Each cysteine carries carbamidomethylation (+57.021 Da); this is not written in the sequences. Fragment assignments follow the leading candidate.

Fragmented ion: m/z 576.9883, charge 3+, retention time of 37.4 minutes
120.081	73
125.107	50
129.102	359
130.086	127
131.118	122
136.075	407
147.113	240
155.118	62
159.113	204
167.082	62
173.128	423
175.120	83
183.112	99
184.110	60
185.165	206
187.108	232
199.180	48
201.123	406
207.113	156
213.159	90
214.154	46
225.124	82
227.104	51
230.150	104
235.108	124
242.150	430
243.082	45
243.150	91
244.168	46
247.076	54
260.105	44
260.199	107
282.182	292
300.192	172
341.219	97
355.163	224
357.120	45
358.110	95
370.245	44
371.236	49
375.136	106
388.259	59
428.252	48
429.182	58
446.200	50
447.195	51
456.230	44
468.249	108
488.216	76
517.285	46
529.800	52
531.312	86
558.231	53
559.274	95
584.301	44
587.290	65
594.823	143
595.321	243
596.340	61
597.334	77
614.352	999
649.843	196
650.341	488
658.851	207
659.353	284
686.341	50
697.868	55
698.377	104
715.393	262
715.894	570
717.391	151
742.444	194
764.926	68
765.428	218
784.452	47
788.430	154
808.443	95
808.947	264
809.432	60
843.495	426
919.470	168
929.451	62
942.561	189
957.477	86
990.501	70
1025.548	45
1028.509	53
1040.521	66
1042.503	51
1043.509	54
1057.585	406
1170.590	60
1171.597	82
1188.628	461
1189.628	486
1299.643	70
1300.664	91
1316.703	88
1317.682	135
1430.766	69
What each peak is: y1 +K = 147.113 | y2 +I = 260.199 | y3 +Q = 388.259 | y5 +PE = 614.352 | y6 +K = 742.444 | y7 +T = 843.495 | y8 +V = 942.561 | y9 +D = 1057.585 | y10 +M = 1188.628 | y10^2 = 594.823 | y11 +Q = 1316.703 | y11^2 = 658.851 | y12^2 +L = 715.393 | y13^2 +V = 764.926 | y14^2 +S = 808.443 | b2 +LS = 201.123 | b3 +V = 300.192 | y1-18 = 129.102 | y1-17 = 130.086 | y3-18 = 370.245 | y3-17 = 371.236 | y5-18 = 596.340 | y5-17 = 597.334 | y10-17 = 1171.597 | y11-17 = 1299.643 | y11-18^2 = 649.843 | y11-17^2 = 650.341 | b2-18 = 183.112 | b3-18 = 282.182 | a2 = 173.128 | SV-28 internal = 159.113 | VL-28 internal = 185.165 | SV internal = 187.108 | VL internal = 213.159 | LQ-28 internal = 214.154 | PE internal = 227.104 | TK internal = 230.150 | LQ internal = 242.150 | MD internal = 247.076 | QM internal = 260.105 | VLQ internal = 341.219 | PEQ internal = 355.163 | QMD internal = 375.136 | SVLQ internal = 428.252 | MDVT internal = 447.195 | PEQI internal = 468.249 | LQMD internal = 488.216 | y11^2 13C = 659.353 | y10 13C = 1189.628
Best hit: LSVLQMDVTKPEQIK
Probability: 99%
Modified residues: none | Monoisotopic mass: 1727.9492 Da | Precursor mass error: -3.5 ppm | Matched intensity: 66% | Bonds covered: 13 of 14 | Protein: Estradiol 17-beta-dehydrogenase 2 (Hsd17b2, P51658) | Protein's organism: Mus musculus | Observed mass: 1727.943 Da
Further peaks fit a co-eluting peptide: YAMAWGVVEK/2 at m/z 577.29, with b2 = 235.108 | y5 = 531.312 | y6 = 717.391 | y7 = 788.430 | y8 = 919.470

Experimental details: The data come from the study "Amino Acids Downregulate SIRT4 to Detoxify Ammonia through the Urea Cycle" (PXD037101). The biological source of the sample is Mus musculus. Conditions of this sample: material: liver; extract: carbamyl-lysine peptide immunoenrichment. The peptides result from digestion with trypsin. Recorded with HCD fragmentation (instrument: Orbitrap Fusion Lumos).